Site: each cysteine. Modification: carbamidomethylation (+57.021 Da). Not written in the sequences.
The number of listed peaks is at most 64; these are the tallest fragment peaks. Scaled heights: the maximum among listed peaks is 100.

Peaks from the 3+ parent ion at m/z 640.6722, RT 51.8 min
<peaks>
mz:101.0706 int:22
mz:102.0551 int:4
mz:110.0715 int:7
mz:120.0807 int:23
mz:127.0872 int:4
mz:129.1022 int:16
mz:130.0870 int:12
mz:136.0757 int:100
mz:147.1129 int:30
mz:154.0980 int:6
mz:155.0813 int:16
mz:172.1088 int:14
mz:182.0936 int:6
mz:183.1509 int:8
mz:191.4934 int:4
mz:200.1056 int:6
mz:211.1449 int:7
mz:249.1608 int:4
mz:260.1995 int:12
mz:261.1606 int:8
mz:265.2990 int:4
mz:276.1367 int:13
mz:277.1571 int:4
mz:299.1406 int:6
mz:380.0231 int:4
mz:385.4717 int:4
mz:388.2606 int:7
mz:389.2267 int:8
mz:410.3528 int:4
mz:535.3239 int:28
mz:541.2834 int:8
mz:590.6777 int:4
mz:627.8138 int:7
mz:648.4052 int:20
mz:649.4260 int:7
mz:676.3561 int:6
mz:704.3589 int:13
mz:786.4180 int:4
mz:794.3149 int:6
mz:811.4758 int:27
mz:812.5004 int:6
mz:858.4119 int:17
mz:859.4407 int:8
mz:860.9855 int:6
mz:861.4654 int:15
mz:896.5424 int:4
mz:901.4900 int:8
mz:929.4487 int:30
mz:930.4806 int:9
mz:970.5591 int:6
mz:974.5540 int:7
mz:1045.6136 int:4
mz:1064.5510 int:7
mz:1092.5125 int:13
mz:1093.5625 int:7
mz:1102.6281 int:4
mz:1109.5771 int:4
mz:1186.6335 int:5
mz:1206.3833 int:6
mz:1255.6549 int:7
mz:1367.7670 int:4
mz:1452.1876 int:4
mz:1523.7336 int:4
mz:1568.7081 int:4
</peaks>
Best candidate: QATTRYPGAYYIFQIK, probability 99%
Order not fixed by the main ion series: Q1-A2, T3-A9
Ion assignments:
<peaks>
mz:101.0706 int:22 (a1)
mz:102.0551 int:4 (unknown)
mz:110.0715 int:7 (unknown)
mz:120.0807 int:23 (immonium F)
mz:127.0872 int:4 (int(PG-CO))
mz:129.1022 int:16 (y1-H2O)
mz:130.0870 int:12 (y1-NH3)
mz:136.0757 int:100 (immonium Y)
mz:147.1129 int:30 (y1)
mz:154.0980 int:6 (unknown)
mz:155.0813 int:16 (int(PG))
mz:172.1088 int:14 (a2)
mz:182.0936 int:6 (b2-H2O)
mz:183.1509 int:8 (unknown)
mz:191.4934 int:4 (unknown)
mz:200.1056 int:6 (b2)
mz:211.1449 int:7 (unknown)
mz:249.1608 int:4 (int(YI-CO))
mz:260.1995 int:12 (y2)
mz:261.1606 int:8 (int(IF))
mz:265.2990 int:4 (unknown)
mz:276.1367 int:13 (int(FQ))
mz:277.1571 int:4 (int(YI))
mz:299.1406 int:6 (unknown)
mz:380.0231 int:4 (unknown)
mz:385.4717 int:4 (unknown)
mz:388.2606 int:7 (y3)
mz:389.2267 int:8 (unknown)
mz:410.3528 int:4 (unknown)
mz:535.3239 int:28 (y4)
mz:541.2834 int:8 (b5-NH3)
mz:590.6777 int:4 (unknown)
mz:627.8138 int:7 (b11-H2O^2+)
mz:648.4052 int:20 (y5)
mz:649.4260 int:7 (unknown)
mz:676.3561 int:6 (unknown)
mz:704.3589 int:13 (unknown)
mz:786.4180 int:4 (unknown)
mz:794.3149 int:6 (unknown)
mz:811.4758 int:27 (y6)
mz:812.5004 int:6 (unknown)
mz:858.4119 int:17 (b8-NH3)
mz:859.4407 int:8 (unknown)
mz:860.9855 int:6 (unknown)
mz:861.4654 int:15 (unknown)
mz:896.5424 int:4 (unknown)
mz:901.4900 int:8 (unknown)
mz:929.4487 int:30 (b9-NH3)
mz:930.4806 int:9 (unknown)
mz:970.5591 int:6 (unknown)
mz:974.5540 int:7 (y7)
mz:1045.6136 int:4 (unknown)
mz:1064.5510 int:7 (unknown)
mz:1092.5125 int:13 (b10-NH3)
mz:1093.5625 int:7 (unknown)
mz:1102.6281 int:4 (unknown)
mz:1109.5771 int:4 (unknown)
mz:1186.6335 int:5 (unknown)
mz:1206.3833 int:6 (unknown)
mz:1255.6549 int:7 (unknown)
mz:1367.7670 int:4 (unknown)
mz:1452.1876 int:4 (unknown)
mz:1523.7336 int:4 (unknown)
mz:1568.7081 int:4 (unknown)
</peaks>

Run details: Material from Homo sapiens was analysed. Fragmentation was done with HCD.